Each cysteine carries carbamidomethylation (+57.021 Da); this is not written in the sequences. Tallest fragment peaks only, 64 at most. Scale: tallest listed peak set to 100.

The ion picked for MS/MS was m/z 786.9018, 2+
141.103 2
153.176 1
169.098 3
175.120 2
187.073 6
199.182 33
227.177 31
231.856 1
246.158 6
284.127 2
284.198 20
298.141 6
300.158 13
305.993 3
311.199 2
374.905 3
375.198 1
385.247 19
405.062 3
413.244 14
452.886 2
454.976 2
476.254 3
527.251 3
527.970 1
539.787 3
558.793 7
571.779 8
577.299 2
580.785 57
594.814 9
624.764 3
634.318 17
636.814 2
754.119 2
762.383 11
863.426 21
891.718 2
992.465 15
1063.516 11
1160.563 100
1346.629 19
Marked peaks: y1 +R 175.120, y2 +A 246.158, y3 +E 375.198, y4 +T 476.254, y5 +T 577.299, y6 +G 634.318, y7 +Q 762.383, y8 +T 863.426, y9 +E 992.465, y10 +A 1063.516, y11 +P 1160.563, y11++ 580.785, y13 +GE 1346.629, b2 +LL 227.177, b3 +G 284.198, b4 +E 413.244, y11-H2O++ 571.779, a2 199.182, a4 385.247, internal PA-CO 141.103, internal PA 169.098, internal GE 187.073, internal GEP 284.127, internal EPA 298.141, internal LGE 300.158, internal PAETQ 527.251
Call: LLGEPAETQGTTEAR 99%
Molecular formula: C65H109N19O26 | Precursor mass error: +6.3 ppm | Bond coverage: 13 of 14

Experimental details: In terms of species, the sample is from Homo sapiens. Fragmentation method: HCD.